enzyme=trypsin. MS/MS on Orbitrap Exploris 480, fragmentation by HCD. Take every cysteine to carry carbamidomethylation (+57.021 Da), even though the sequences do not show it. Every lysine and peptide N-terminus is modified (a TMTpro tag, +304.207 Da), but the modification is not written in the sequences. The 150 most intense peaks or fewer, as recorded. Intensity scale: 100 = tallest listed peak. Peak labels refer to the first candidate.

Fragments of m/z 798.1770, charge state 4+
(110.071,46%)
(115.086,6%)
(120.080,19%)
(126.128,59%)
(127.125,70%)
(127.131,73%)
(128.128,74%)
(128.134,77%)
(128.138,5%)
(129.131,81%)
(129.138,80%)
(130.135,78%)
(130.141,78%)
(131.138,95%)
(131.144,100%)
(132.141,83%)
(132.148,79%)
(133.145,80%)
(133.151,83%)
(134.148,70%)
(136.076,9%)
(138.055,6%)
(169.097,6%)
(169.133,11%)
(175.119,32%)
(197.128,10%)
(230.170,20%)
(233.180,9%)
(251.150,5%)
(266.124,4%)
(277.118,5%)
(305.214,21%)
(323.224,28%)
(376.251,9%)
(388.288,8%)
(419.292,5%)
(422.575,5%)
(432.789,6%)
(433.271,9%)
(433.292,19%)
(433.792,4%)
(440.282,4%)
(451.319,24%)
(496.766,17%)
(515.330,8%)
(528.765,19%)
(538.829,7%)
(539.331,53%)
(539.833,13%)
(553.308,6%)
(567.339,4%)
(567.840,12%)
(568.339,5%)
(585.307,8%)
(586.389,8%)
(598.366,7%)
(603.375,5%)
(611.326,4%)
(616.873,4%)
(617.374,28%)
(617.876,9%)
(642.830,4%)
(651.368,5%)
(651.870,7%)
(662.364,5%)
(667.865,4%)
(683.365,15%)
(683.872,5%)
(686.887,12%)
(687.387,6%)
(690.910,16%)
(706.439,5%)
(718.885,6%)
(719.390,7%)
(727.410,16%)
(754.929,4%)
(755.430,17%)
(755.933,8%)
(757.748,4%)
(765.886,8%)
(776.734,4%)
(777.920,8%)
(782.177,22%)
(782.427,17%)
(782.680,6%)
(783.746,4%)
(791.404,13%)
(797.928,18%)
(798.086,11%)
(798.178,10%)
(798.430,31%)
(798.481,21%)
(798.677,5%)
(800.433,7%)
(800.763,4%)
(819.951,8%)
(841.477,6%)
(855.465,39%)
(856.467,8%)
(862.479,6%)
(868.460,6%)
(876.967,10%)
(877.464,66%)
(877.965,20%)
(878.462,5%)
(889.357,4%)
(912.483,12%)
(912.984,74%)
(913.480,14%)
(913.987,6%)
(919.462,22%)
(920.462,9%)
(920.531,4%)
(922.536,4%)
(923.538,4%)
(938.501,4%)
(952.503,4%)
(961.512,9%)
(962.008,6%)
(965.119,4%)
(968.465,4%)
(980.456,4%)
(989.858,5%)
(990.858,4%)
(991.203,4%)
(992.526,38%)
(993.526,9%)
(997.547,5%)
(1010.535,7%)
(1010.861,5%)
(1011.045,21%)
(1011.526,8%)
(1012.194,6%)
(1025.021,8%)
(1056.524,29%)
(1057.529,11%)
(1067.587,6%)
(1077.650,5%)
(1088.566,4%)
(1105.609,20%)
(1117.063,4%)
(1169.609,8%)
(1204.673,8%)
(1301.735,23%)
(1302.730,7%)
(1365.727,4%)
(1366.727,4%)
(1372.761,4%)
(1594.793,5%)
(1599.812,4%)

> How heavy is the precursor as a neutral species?
Take the m/z, subtract 1.00728, multiply what remains by 4, and you get 3188.679 Da.

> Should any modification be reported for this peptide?
Yes; deamidation on Q8 and oxidation on M18.

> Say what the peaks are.
  131.144 reporter
  131.138 reporter
  132.141 reporter
  133.151 reporter
  129.131 reporter
  129.138 reporter
  133.145 reporter
  132.148 reporter
  130.141 reporter
  130.135 reporter
  128.134 reporter
  912.984 b11++
  128.128 reporter
  127.131 reporter
  127.125 reporter
  134.148 reporter
  877.464 b10++
  126.128 reporter
  539.331 b4++
  110.071 imm(H)
  855.465 y8-CH4SO
  992.526 y9-CH4SO
  175.119 y1
  798.430 precursor++++ 13C
  1056.524 y9
  617.374 b6++
  1301.735 y12-CH4SO
  782.177 precursor-CH4SO++++
  919.462 y8
  1011.045 b13++
  305.214 tag ion
  1105.609 y10-CH4SO
  877.965 b10++ 13C
  120.080 imm(F)
  433.292 b2++
  528.765 y9++
  782.427 precursor-CH4SO++++ 13C
  496.766 y9-CH4SO++
  755.430 b8++
  727.410 y7-CH4SO
  690.910 b7++
  683.365 y12++
  913.480 b11++ 13C
  539.833 b4++ 13C
  791.404 y7
  686.887 y13-CH4SO++
  567.840 b5++
  1057.529 y9 13C
  169.133 PV-CO internal
  798.178 precursor++++
  197.128 PV internal
  920.462 y8 13C
  617.876 b6++ 13C
  993.526 y9-CH4SO 13C
  961.512 b12++
  433.271 b1
  1169.609 y10
  856.467 y8-CH4SO 13C
  515.330 y5
  755.933 b8++ 13C
  819.951 b9++
  585.307 y10++
  1204.673 y11-CH4SO
  719.390 y13++ 13C
  598.366 y6-CH4SO
  800.433 b16+++
  1302.730 y12-CH4SO 13C
  651.870 y12-CH4SO++ 13C
  1067.587 b14++
  718.885 y13++
  868.460 b10-H2O++
  553.308 y10-CH4SO++
  782.680 precursor-CH4SO++++ 13C2
  913.987 b11++ 13C2
  962.008 b12++ 13C
  169.097 AP internal
  687.387 y13-CH4SO++ 13C
  878.462 b10++ 13C2
  683.872 y12++ 13C
  798.677 precursor++++ 13C2
  568.339 b5++ 13C
  651.368 y12-CH4SO++
  128.138 reporter
  277.118 FQ(+0.98) internal
  662.364 y6
  251.150 IH internal
  1077.650 b4
  266.124 HQ internal
  800.763 b16+++ 13C
  952.503 b12-H2O++
  1365.727 y12
  757.748 b15+++
  1372.761 y13-CH4SO
  1366.727 y12 13C
  433.792 b2++ 13C

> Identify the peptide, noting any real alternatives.
QKPDGVFQ(+0.98)EDAPVIHQEM(+15.99)IGGLR (secure)

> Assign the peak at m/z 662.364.
m/z 662.364 is y6: the last 6 residues (MIGGLR), charge 1+.